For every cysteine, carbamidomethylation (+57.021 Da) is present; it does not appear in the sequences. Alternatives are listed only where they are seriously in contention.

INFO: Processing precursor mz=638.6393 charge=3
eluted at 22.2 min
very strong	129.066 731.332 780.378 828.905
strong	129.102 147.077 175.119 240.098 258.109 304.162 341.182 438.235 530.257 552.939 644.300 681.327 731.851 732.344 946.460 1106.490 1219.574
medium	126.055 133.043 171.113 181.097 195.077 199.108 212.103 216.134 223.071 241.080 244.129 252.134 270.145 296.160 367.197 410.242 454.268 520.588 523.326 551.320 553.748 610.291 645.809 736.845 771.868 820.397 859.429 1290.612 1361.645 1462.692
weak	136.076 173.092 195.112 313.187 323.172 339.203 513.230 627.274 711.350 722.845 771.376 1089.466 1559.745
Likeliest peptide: EQPPTAALCSKSNPEER (confidence 99%)
Chemical formula: C78H128N24O30S | Matched intensity: 84% | Measured neutral mass: 1912.896 Da
What each peak is: 175.119 y1, 304.162 y2, 530.257 y4, 644.300 y5, 731.332 y6, 859.429 y7, 946.460 y8, 1106.490 y9, 553.748 y9^2, 1219.574 y10, 610.291 y10^2, 1290.612 y11, 645.809 y11^2, 1361.645 y12, 681.327 y12^2, 1462.692 y13, 731.851 y13^2, 1559.745 y14, 780.378 y14^2, 520.588 y14^3, 828.905 y15^2, 552.939 y15^3, 258.109 b2, 513.230 y4-17, 627.274 y5-17, 1089.466 y9-17, 722.845 y13-18^2, 771.376 y14-18^2, 771.868 y14-17^2, 820.397 y15-17^2, 240.098 b2-18, 241.080 b2-17, 732.344 b14-18^2, 171.113 internal PT-28, 173.092 internal TA, 181.097 internal PT-18, 195.112 internal PP, 199.108 internal PT, 212.103 internal NP, 216.134 internal SK, 244.129 internal TAA, 252.134 internal PTA-18, 270.145 internal PTA, 296.160 internal PPT, 323.172 internal QPP, 341.182 internal PTAA, 367.197 internal PPTA, 438.235 internal PPTAA, 454.268 internal PTAAL, 551.320 internal PPTAAL, 133.043 C(cam) immonium

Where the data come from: Sample conditions: run type: standard. How were the ions fragmented? By HCD. Material: synthetic peptides.